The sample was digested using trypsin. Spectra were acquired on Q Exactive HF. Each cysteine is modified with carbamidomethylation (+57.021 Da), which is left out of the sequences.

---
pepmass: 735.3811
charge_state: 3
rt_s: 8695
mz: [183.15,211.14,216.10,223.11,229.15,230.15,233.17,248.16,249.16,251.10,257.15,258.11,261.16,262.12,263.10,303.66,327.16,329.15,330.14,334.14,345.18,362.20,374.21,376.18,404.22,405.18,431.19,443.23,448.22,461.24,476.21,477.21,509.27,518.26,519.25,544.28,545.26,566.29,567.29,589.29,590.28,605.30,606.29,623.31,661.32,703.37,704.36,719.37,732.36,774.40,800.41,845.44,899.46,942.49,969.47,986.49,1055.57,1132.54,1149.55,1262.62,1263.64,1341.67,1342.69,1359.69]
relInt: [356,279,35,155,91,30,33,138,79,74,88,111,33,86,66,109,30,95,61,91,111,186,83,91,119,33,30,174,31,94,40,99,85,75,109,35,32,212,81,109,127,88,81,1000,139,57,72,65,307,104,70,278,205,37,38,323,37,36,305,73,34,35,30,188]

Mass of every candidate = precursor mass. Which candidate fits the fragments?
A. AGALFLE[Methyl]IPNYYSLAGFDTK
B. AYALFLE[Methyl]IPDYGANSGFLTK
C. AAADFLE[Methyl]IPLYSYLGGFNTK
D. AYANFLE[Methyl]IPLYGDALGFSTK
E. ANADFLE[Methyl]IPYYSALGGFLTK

The answer is AAADFLE[Methyl]IPLYSYLGGFNTK, option C.

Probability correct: 0.90
Fragment annotation: 623.31 = y6; 183.15 = internal IP-CO; 986.49 = y9; 732.36 = b7; 1149.55 = y10; 211.14 = internal IP; 845.44 = b8; 566.29 = y5; 899.46 = y8; 1359.69 = y12; 362.20 = y3; 223.11 = internal YS-CO; 248.16 = y2; 404.22 = internal FLE[Methyl]; 345.18 = y3-NH3; 258.11 = internal AAD; 519.25 = internal DFLE[Methyl]; 589.29 = b6; 329.15 = b4; 461.24 = internal PLYS; 376.18 = internal DFL; 334.14 = internal ADF; 229.15 = internal LE[Methyl]-CO; 257.15 = internal LE[Methyl]; 605.30 = y6-H2O; 262.12 = internal FN; 509.27 = y4; 374.21 = internal PLY; 606.29 = y6-NH3; 251.10 = internal YS; 1262.62 = y11; 704.36 = a7; 263.10 = internal DF; 719.37 = y7-NH3; 476.21 = b5; 969.47 = y9-NH3; 1055.57 = b10; 942.49 = b9; 1132.54 = y10-NH3; 216.10 = internal NT; 1341.67 = y12-H2O; 233.17 = internal FL-CO; 405.18 = internal AADF; 261.16 = internal FL; 448.22 = a5; 1342.69 = y12-NH3; 230.15 = y2-H2O